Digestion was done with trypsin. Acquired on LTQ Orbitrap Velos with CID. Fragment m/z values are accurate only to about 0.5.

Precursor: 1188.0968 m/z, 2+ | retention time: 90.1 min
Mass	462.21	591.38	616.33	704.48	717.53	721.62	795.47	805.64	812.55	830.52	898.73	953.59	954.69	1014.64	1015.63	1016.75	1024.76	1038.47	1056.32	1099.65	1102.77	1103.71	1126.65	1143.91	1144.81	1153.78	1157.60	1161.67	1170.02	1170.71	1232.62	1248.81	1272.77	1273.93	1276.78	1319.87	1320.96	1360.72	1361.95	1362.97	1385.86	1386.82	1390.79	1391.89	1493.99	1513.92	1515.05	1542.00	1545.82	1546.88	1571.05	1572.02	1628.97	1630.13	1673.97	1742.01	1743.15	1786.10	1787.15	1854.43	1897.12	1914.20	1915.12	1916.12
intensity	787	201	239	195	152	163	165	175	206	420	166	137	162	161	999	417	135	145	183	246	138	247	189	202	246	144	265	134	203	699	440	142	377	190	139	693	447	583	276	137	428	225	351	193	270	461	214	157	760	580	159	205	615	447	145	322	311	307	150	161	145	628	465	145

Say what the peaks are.
462.21 → y4
591.38 → y5
704.48 → y6
805.64 → y7
1015.63 → y9
1272.77 → y11
1385.86 → y12
1513.92 → y13
1628.97 → y14
1742.01 → y15
1103.71 → b10
1232.62 → b11
1360.72 → b12
1914.20 → b17
1126.65 → y10-NH3
954.69 → y17-H2O(2+)
616.33 → b6-H2O
1897.12 → b17-NH3
1016.75 → y9 M+1
1273.93 → y11 M+1
1386.82 → y12 M+1
1515.05 → y13 M+1
1630.13 → y14 M+1
1743.15 → y15 M+1
1915.12 → b17 M+1

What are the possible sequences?
MAC[Carbamidomethyl]SALIDKLEQPITLEPMSK - 99%

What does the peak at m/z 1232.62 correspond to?
m/z 1232.62 is labelled b11, which refers to the first 11 residues (MACSALIDKLE), charge 1+.